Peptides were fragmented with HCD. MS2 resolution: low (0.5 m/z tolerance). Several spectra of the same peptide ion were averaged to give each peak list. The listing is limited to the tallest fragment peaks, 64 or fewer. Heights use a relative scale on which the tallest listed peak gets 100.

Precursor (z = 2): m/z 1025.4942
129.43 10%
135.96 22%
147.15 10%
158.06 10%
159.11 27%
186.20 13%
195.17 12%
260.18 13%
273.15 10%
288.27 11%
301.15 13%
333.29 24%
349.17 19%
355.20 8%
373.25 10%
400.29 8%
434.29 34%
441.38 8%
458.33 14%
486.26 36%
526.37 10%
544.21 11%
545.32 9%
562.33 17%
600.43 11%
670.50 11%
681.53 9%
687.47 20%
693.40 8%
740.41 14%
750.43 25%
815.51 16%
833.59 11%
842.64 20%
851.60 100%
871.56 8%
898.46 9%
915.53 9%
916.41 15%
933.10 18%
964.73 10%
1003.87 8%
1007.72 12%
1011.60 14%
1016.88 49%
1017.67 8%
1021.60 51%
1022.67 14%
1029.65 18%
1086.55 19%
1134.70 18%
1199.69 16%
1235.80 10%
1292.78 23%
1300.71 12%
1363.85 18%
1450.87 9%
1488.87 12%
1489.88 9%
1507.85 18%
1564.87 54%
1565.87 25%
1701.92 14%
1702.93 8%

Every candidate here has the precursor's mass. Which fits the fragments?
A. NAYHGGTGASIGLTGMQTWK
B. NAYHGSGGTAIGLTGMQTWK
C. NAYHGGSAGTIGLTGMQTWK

C, which is NAYHGGSAGTIGLTGMQTWK. Matches among the b and y ions: 28 for A, 28 for B and 32 for C.

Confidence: high
Ion assignments:
147.15,y1
159.11,immonium W
186.20,b2
333.29,y2
349.17,b3
434.29,y3
458.33,a4
486.26,b4
526.37,b5-NH3
562.33,y4
600.43,b6
687.47,b7
693.40,y5
740.41,b8-H2O
750.43,y6
815.51,b9
842.64,y17-H2O++
851.60,y7 or y17++
898.46,b10-H2O
916.41,b10
933.10,y18++
1011.60,b11-H2O
1016.88,precursor-H2O++
1021.60,y9
1022.67,y9 isotope
1029.65,b11
1086.55,b12
1134.70,y10
1199.69,b13
1235.80,y11
1292.78,y12
1300.71,b14
1363.85,y13
1450.87,y14
1488.87,b16
1507.85,y15
1564.87,y16
1565.87,y16 isotope
1701.92,y17
1702.93,y17 isotope